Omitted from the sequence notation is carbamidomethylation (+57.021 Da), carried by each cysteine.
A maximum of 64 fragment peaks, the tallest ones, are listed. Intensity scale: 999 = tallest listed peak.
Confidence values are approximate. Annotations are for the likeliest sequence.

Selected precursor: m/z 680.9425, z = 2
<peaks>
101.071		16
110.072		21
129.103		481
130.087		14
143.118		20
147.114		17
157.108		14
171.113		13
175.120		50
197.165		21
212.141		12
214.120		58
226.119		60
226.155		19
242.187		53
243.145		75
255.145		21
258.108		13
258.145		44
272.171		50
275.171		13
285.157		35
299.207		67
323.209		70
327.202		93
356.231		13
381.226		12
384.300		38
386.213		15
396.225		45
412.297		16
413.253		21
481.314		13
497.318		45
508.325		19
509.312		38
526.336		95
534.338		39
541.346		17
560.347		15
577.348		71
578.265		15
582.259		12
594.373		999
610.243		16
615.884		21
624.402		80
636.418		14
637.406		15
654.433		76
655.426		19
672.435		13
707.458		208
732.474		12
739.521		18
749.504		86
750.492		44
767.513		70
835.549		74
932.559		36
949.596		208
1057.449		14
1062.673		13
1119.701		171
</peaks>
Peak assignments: internal GI-CO = 143.118 | y1-H2O = 157.108 | internal GI = 171.113 | y1 = 175.120 | internal PK = 226.155 | b2 = 242.187 | internal NK = 243.145 | y2-NH3 = 255.145 | y2 = 272.171 | internal GIN = 285.157 | b3 = 299.207 | internal PPK = 323.209 | internal INK = 356.231 | a4 = 384.300 | b4 = 412.297 | internal KGIN = 413.253 | b9++ = 481.314 | y4 = 497.318 | b5-H2O = 508.325 | b5-NH3 = 509.312 | b5 = 526.336 | y10++ = 560.347 | y5-NH3 = 577.348 | y5 = 594.373 | y11-NH3++ = 615.884 | y11++ = 624.402 | b6-H2O = 636.418 | b6-NH3 = 637.406 | b6 = 654.433 | prec-NH3++ = 672.435 | y6 = 707.458 | a7 = 739.521 | b7-H2O = 749.504 | b7-NH3 = 750.492 | b7 = 767.513 | y7 = 835.549 | y8-NH3 = 932.559 | y8 = 949.596 | y9 = 1062.673 | y10 = 1119.701
Potential peptides:
1) IKGINKIPPKPR [99%]
Elemental formula: C63H113N19O14 | Calculated monoisotopic mass: 1359.8714 Da | Explained intensity: 74% | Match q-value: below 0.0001 | Protein: Large ribosomal subunit protein uL30 (rpl-7, Q7SBD5) | Observed mass: 1359.870 Da | Residues the ladder does not order: none

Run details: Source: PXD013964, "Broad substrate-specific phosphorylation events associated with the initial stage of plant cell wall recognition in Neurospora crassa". The sample was prepared from Neurospora crassa. Experimental condition: strain: FGSC 2489; genotype: wild type; medium: Vogel's salts, pre-grown on 2% sucrose; treatment: D-xylose; dose: 2 mM; time: 2 minute. Proteolysis: trypsin. MS used: Q Exactive.